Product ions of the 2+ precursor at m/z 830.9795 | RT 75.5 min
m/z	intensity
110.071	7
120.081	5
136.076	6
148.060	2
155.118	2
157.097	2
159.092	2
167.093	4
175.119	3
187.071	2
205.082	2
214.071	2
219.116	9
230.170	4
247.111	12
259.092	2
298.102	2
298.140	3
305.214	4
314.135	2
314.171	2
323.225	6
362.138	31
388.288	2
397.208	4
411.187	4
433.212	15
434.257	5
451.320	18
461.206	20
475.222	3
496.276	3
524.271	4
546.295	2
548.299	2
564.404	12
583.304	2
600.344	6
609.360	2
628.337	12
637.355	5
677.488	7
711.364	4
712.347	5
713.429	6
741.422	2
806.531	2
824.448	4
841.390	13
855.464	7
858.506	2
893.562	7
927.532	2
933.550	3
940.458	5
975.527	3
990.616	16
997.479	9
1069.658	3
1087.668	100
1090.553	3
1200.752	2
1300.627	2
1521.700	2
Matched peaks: 451.32 -> y1+ +K[+304.2071] | 564.40 -> y2+ +L | 677.49 -> y3+ +I | 806.53 -> y4+ +E | 893.56 -> y5+ +S | 990.62 -> y6+ +P | 1087.67 -> y7+ +P | 1200.75 -> y8+ +I | 247.11 -> b2+ +M[+15.9949]V | 362.14 -> b3+ +D | 461.21 -> b4+ +V | 1069.66 -> y7-H2O+ | 298.14 -> b3-CH4SO+ | 397.21 -> b4-CH4SO+ | 219.12 -> a2+ | 433.21 -> a4+ | 314.14 -> internal PSE | 314.17 -> internal VDV | 411.19 -> internal PPSE | 524.27 -> internal PPSEI | 637.36 -> internal PPSEIL | 305.21 -> whole tag
Proposed sequence: M[+15.9949]VDVIPPSEILK[+304.2071] [very strong]
Modified residues: oxidation on M1 and a TMTpro tag on K12
Chemical formula: C69[13C]7H130N14[15N]2O22S
Intensity explained: 64%
Cleavages seen: 10 of 11
Protein: Mitochondrial proton/calcium exchanger protein (Letm1, Q5XIN6)
Location: 514-525
Species: Rattus norvegicus
Residues the ladder does not order: M1-V2

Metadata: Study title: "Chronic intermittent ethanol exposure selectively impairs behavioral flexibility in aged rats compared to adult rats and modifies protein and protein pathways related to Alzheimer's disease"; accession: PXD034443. Sample from Rattus norvegicus. Experimental condition: material: hippocampus; time: young adult (8 weeks old at start); tmt mix: ethanol gavage and water gavage rats; fraction: 17. Digestion enzyme: trypsin. The experiment used Q Exactive HF as its mass spectrometer.